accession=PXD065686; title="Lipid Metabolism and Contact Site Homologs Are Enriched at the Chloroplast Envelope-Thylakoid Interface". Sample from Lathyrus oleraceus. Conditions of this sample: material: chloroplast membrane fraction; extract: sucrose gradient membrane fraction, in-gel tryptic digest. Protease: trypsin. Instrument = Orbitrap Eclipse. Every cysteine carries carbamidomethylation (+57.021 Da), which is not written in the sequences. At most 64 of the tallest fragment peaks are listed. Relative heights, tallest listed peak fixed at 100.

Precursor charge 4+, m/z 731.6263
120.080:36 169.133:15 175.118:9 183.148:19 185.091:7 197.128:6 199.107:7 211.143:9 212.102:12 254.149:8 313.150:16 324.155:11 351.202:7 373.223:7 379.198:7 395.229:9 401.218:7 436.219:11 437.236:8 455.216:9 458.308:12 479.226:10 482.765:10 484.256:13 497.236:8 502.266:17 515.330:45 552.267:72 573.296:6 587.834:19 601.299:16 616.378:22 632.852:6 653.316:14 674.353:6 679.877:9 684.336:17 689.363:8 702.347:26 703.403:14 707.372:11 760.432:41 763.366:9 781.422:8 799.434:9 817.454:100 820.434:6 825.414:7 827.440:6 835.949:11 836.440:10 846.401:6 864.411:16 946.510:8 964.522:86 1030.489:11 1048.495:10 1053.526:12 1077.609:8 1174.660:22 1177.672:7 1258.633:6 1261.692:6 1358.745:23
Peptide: EAPVGFTPPELDPNTPSPIFGGSTGGLLR (99%)
Modifications: none
Molecular formula: C132H203N33O42
Backbone bonds with an ion: 14 of 28
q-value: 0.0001
Protein match: Photosystem I reaction center subunit II, chloroplastic (KIW84_046436, A0A9D4XR09)
Location: 60-88
Protein's organism: Pisum sativum
Peak assignments: 120.080 = immonium F, 169.133 = internal-PV-CO, 175.118 = y1+, 183.148 = internal-PI-CO, 185.091 = internal-PS, 197.128 = internal-PV, 199.107 = internal-TP, 211.143 = internal-PI, 212.102 = internal-PN, 254.149 = internal-PVG, 313.150 = internal-PNT, 324.155 = internal-PPE, 379.198 = b4-H2O+, 395.229 = internal-PSPI, 401.218 = internal-PVGF, 436.219 = b5-H2O+, 455.216 = internal-PELD, 458.308 = y4+, 482.765 = y10++, 497.236 = internal-PNTPS, 502.266 = internal-PVGFT, 515.330 = y5+, 552.267 = internal-PPELD, 587.834 = y12++, 601.299 = b6+, 616.378 = y6+, 674.353 = a7+, 679.877 = y14++, 684.336 = b7-H2O+, 702.347 = b7+, 760.432 = y8+, 817.454 = y9+, 827.440 = y17-NH3++, 835.949 = y17++, 946.510 = y10-H2O+, 964.522 = y10+, 1077.609 = y11+, 1174.660 = y12+, 1261.692 = y13+, 1358.745 = y14+